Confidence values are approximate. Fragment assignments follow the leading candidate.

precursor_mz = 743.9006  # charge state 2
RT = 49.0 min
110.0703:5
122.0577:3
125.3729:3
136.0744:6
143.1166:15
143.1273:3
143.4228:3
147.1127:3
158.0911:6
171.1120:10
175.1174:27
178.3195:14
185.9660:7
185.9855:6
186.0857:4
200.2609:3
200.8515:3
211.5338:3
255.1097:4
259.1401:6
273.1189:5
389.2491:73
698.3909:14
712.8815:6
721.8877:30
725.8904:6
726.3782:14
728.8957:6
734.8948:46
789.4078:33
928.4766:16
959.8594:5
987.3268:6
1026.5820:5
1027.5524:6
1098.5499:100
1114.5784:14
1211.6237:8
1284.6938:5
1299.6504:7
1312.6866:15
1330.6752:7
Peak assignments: {"175.1174": "y1", "389.2491": "y3", "789.4078": "y7", "171.1120": "b2", "698.3909": "b7", "1098.5499": "b11", "1211.6237": "b12", "1312.6866": "b13", "158.0911": "y1-NH3", "259.1401": "y2-NH3", "928.4766": "y8-NH3", "1027.5524": "y9-NH3", "1114.5784": "y10-NH3", "1299.6504": "y12-NH3", "143.1166": "a2", "734.8948": "precursor-H2O(2+)", "186.0857": "internal GQ", "255.1097": "internal GQS-H2O", "273.1189": "internal GQS"}
Sequence: GIGQSVRPTSDLTR
Est. probability: 0.90
Precursor mass error: -2.2 ppm
Bonds covered: 5 of 13
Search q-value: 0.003
Peptide ends: one end was not made by the enzyme
Order not shown by the fragments: G1-I2, G3-R7, P8-D11

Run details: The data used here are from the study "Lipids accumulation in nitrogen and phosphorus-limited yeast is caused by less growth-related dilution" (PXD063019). Organisms in this study: Yarrowia lipolytica and Rhodotorula toruloides. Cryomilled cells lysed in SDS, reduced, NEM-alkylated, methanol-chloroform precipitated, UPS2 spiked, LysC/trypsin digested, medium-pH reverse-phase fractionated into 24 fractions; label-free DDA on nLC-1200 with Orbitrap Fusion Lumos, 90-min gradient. Conditions of this sample: strain: IFO0880; material: cells; method: label-free data-dependent acquisition, Orbitrap Fusion Lumos. Enzymatic digestion was performed using trypsin. Note that fragmentation was by HCD.